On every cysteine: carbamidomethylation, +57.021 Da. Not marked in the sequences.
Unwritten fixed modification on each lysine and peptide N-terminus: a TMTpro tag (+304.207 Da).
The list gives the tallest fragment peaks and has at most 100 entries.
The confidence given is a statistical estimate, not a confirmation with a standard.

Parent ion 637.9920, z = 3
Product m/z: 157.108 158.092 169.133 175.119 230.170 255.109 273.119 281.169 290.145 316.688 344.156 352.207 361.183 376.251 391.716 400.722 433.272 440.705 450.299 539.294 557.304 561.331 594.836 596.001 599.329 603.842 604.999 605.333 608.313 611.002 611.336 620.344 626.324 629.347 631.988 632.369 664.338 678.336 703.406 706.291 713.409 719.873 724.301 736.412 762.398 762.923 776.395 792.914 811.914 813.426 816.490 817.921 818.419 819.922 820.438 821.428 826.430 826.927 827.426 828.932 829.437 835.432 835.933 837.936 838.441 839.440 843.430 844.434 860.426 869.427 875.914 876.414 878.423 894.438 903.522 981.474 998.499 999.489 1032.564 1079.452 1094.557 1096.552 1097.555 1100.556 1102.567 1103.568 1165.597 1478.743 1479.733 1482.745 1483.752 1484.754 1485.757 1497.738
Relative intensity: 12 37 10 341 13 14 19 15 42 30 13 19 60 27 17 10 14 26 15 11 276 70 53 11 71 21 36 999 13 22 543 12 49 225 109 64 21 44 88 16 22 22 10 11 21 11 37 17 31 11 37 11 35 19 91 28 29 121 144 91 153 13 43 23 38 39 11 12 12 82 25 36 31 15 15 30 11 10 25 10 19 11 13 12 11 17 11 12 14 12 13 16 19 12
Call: AGQAALSERS(ph)PVADR (99%)
Modifications: phosphorylation on S10
Monoisotopic mass: 1910.9536 Da
Precursor error: +0.3 ppm
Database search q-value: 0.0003
Source protein: E3 ubiquitin-protein ligase TTC3 (TTC3, P53804)
Position in protein: 1810-1824
Protein's organism: Homo sapiens
Measured neutral mass: 1910.954 Da
Peak identities: 175.119 -> y1+; 290.145 -> y2+; 361.183 -> y3+; 557.304 -> y5+; 724.301 -> y6+; 440.705 -> y7++; 376.251 -> b1+; 433.272 -> b2+; 561.331 -> b3+; 632.369 -> b4+; 703.406 -> b5+; 816.490 -> b6+; 903.522 -> b7+; 1032.564 -> b8+; 594.836 -> b9++; 678.336 -> b10++; 776.395 -> b12++; 811.914 -> b13++; 869.427 -> b14++; 157.108 -> y1-H2O+; 158.092 -> y1-NH3+; 273.119 -> y2-NH3+; 344.156 -> y3-NH3+; 539.294 -> y5-H2O+; 626.324 -> y6-H3PO4+; 706.291 -> y6-H2O+; 391.716 -> y7-H3PO4++; 998.499 -> y9-H3PO4+; 1079.452 -> y9-NH3+; 719.873 -> y14-H3PO4++; 629.347 -> b10-H3PO4++; 762.923 -> b13-H3PO4++; 820.438 -> b14-H3PO4++; 860.426 -> b14-H2O++; 605.333 -> precursor-H3PO4+++; 631.988 -> precursor-H2O+++

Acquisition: Source species: Homo sapiens. Experimental condition: run type: fraction series; extract: Fe-NTA phosphopeptide enrichment; fraction: 9. Protease used: trypsin. Fragmentation: HCD; instrument: Orbitrap Ascend.